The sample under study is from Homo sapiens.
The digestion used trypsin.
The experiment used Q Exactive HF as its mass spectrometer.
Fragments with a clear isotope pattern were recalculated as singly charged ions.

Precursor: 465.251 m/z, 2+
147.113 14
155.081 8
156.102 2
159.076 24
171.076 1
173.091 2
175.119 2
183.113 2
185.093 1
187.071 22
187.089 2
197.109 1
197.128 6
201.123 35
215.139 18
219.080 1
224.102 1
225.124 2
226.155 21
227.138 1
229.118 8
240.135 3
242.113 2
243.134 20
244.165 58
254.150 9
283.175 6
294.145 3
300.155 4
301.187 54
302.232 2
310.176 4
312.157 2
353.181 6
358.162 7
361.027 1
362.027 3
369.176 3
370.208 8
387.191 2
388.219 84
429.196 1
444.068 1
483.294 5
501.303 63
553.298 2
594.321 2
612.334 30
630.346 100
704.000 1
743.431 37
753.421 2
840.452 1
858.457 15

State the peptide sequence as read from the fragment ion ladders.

The precursor at m/z 465.251 with charge 2+ has a neutral mass of 928.487 Da.

The y ladder begins at 19.018 (water plus a proton) and is read from the C-terminus:
y1 147.113: +128.095 = K
y2 244.165: +97.052 = P
y3 301.187: +57.022 = G
y4 388.219: +87.032 = S
y5 501.303: +113.084 = L/I
y6 630.346: +129.043 = E
y7 743.431: +113.085 = L/I
y8 858.457: +115.026 = D
Interval from the last y ion to the full peptide (MH+): 71.04 = A

b series | from N-terminus | start H+ (1.007):
b(n) 187.071: +186.064 = possibly W, or A + D, or E + G (order not shown)
b(n) 300.155: +113.084 = L/I
b(n) 429.196: +129.041 = E

Result: ADIEISGPK, 928.487 Da (calculated). The mass differences alone cannot distinguish L from I.

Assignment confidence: confident, 99%
Fragment ions: y1 at 147.113; GP internal at 155.081; a2 at 159.076; IS-18 internal at 183.113; b2 at 187.071; IS internal at 201.123; IE-28 internal at 215.139; SGP-18 internal at 224.102; IE-18 internal at 225.124; y2-18 at 226.155; y2-17 at 227.138; DI internal at 229.118; SGP internal at 242.113; IE internal at 243.134; y2 at 244.165; y3-18 at 283.175; b3 at 300.155; y3 at 301.187; DIE internal at 358.162; y4-18 at 370.208; y4 at 388.219; b4 at 429.196; y5-18 at 483.294; y5 at 501.303; y6-18 at 612.334; y6 at 630.346; y7 at 743.431; y8-18 at 840.452; y8 at 858.457